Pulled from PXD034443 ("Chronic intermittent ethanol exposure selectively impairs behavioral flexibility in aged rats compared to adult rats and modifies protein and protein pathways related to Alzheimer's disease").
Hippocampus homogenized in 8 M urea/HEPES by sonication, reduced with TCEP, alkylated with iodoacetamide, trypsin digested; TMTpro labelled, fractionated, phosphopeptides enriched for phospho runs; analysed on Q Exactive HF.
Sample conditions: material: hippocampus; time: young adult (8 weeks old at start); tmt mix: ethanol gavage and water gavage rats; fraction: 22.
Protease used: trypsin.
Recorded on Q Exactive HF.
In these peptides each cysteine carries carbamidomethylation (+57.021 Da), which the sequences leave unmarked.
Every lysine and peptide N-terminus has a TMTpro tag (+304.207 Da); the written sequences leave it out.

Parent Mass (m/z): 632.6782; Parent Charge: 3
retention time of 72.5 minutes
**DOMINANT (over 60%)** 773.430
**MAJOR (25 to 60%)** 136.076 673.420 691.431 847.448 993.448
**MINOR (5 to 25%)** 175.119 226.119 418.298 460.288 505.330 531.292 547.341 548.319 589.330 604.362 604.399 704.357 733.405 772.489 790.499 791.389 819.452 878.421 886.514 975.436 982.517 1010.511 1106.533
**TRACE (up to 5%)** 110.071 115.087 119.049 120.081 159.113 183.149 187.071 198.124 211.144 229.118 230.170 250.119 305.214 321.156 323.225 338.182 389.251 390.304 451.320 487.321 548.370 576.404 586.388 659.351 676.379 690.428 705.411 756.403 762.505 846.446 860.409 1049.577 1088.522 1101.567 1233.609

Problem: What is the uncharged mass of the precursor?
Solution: 1895.013 Da, the result of (m/z minus 1.00728) times 3.

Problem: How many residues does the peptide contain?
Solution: 15 amino acid residues.

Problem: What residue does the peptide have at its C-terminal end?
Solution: Residue: arginine (R).

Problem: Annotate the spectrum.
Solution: y1 = 175.119; cleaved tag = 305.214; y3 = 389.251; a1 = 390.304; b1 = 418.298; y4 = 460.288; b2-18 = 487.321; b2 = 505.330; a3 = 576.404; b3-18 = 586.388; y5 = 589.330; b3 = 604.399; b4-18 = 673.420; b4 = 691.431; y6 = 704.357; a5 = 762.505; b5-18 = 772.489; b5 = 790.499; y7 = 791.389; y8-18 = 860.409; y8 = 878.421; y9-18 = 975.436; y9 = 993.448; y10-18 = 1088.522; y10 = 1106.533

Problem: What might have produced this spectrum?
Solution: LSVSVIDSSDEATIR
Conf.: almost certain, 99%

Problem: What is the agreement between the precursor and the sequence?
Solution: The expected m/z is 632.6797, making the error -2.3 ppm.

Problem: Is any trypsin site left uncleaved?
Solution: Zero.

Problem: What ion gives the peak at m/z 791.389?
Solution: m/z 791.389 is assigned as y7, that is, the last 7 residues (SDEATIR), charge 1+.

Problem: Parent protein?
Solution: Sacsin (Sacs, D4A1D3), residues 972 to 986.